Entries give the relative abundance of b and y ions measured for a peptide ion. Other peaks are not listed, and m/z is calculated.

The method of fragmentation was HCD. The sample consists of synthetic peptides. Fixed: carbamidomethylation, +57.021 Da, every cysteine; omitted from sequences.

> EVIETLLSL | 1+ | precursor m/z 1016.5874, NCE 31
572.2926: 100 b5
342.2024: 83 b3
229.1183: 51 b2
685.3767: 49 b6
471.2449: 39 b4
219.1339: 10 y2
332.2180: 7 y3
798.4608: 7 b7

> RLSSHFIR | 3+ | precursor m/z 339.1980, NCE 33
435.2714: 100 y3
175.1190: 57 y1
444.2565: 57 b4
288.2030: 39 y2
357.2245: 27 b3
270.1924: 17 b2
286.6688: 16 y4++
572.3303: 9 y4
581.3154: 9 b5
291.1613: 5 b5++
659.3624: 5 y5
746.3944: 5 y6
373.7008: 4 y6++

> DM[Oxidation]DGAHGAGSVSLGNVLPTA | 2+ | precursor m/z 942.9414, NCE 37
288.1554: 100 y3
191.1026: 33 y2
401.2395: 10 y4
551.2169: 10 b12++
643.2141: 10 b6
771.2726: 9 b8
915.3261: 8 b10
1014.3945: 7 b11
1101.4265: 7 b12
700.2355: 6 b7
263.0696: 4 b2
828.2941: 4 b9
458.1667: 3 b10++
506.1552: 3 b5
742.8254: 3 b16++
378.0966: 2 b3
435.1180: 2 b4
507.7009: 2 b11++
1271.5321: 2 b14
1385.5751: 2 b15
1214.5106: 1 b13

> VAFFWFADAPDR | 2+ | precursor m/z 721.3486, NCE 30
791.3682: 100 y7
977.4476: 90 y8
644.2998: 55 y6
458.2358: 52 y4
318.1812: 47 b3
1124.5160: 43 y9
171.1128: 28 b2
573.2627: 24 y5
387.1987: 19 y3
175.1190: 14 y1
1271.5844: 14 y10
465.2496: 9 b4
651.3289: 8 b5
1342.6215: 5 y11
489.2274: 4 y8++

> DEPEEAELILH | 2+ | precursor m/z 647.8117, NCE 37
156.0768: 100 y1
269.1608: 52 y2
525.7769: 18 y9++
245.0768: 16 b2
824.4512: 16 y7
382.2449: 14 y3
695.4086: 12 y6
953.4938: 11 y8
495.3289: 9 y4
624.3715: 7 y5
1050.5466: 5 y9
342.1296: 1 b3

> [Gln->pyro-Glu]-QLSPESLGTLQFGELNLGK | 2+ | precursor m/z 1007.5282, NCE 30
1276.6896: 100 y12
877.4778: 54 y8
730.4094: 49 y7
204.1343: 43 y2
1005.5364: 43 y9
538.2507: 41 b5
851.9542: 37 y16++
147.1128: 26 y1
431.2613: 26 y4
1118.6205: 25 y10
317.2183: 24 y3
625.2828: 23 b6
409.2082: 20 b4
544.3453: 19 y5
1476.8057: 17 y14
895.4702: 14 y17++
896.4360: 13 b9
1219.6681: 13 y11
795.3883: 10 b8
738.3668: 9 b7